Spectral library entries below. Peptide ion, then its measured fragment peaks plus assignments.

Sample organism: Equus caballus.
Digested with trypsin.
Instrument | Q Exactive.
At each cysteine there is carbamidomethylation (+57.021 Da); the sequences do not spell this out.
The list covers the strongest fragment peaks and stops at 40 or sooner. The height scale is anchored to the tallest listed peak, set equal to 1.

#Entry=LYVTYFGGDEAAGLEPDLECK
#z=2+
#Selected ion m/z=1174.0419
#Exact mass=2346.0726
#mz I(rel) ion
120.081 0.144 imm. F
129.102 0.149 y1-H2O
136.075 0.710 imm. Y
138.054 0.148
147.112 0.082 y1
168.065 0.102
201.123 0.192 VT internal
204.086 0.083
213.086 0.161 PD internal
235.143 0.072 YV-CO internal
237.122 0.148 TY-CO internal
249.159 0.654 a2
263.138 0.080 YV internal
265.117 0.176 TY internal
277.154 0.687 b2
289.132 0.075 y2-H2O
307.142 0.492 y2
311.138 0.078 YF internal
326.170 0.127 PDL internal
346.175 0.307 YVT-H2O internal
360.190 0.107
364.185 0.150 YVT internal
376.222 0.105 b3
409.206 0.089
412.185 0.090 TYF internal
418.174 0.133 y3-H2O
436.185 0.090 y3
455.211 0.172 LEPD internal
459.257 0.137 b4-H2O
477.269 0.102 b4
549.268 0.290 y4
615.241 0.093 PDLEC internal
743.336 0.095 y6-H2O
761.347 1.000 y6
872.378 0.143 y7-H2O
890.392 0.123 y7
1060.494 0.208 y9
1131.536 0.118 y10
1560.680 0.119 y15
1707.738 0.091 y16
END
Match probability: 99%

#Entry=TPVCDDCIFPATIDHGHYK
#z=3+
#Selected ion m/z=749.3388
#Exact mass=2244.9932
#mz I(rel) ion
103.054 0.063
110.071 0.136 imm. H
116.017 0.085
120.081 1.000 imm. F
129.102 0.103 y1-H2O
130.086 0.056 y1-NH3
133.043 0.125 imm. C(cam)
136.076 0.061 imm. Y
141.102 0.085 PA-CO internal
147.113 0.097 y1
169.097 0.091 PA internal
169.133 0.062
171.113 0.117 a2
195.087 0.059 HG internal
199.107 0.107 b2
270.144 0.057 PAT internal
276.065 0.059 CD internal
298.176 0.064 b3
301.129 0.057 HY internal
310.176 0.106 y2
357.158 0.068 PVC internal
391.091 0.122 CDD internal
447.235 0.055 y3
472.186 0.084 PVCD internal
504.256 0.081 y4
551.121 0.059 CDDC internal
569.784 0.053 y10(2+)
587.213 0.080 PVCDD internal
641.315 0.182 y5
688.260 0.087 b6
705.286 0.107
756.341 0.091 y6
757.282 0.083
829.393 0.075
848.290 0.151 b7
961.375 0.061 b8
970.472 0.061 y8
1041.510 0.064 y9
1120.552 0.057 y10-H2O
1138.562 0.276 y10
END
Match probability: 99%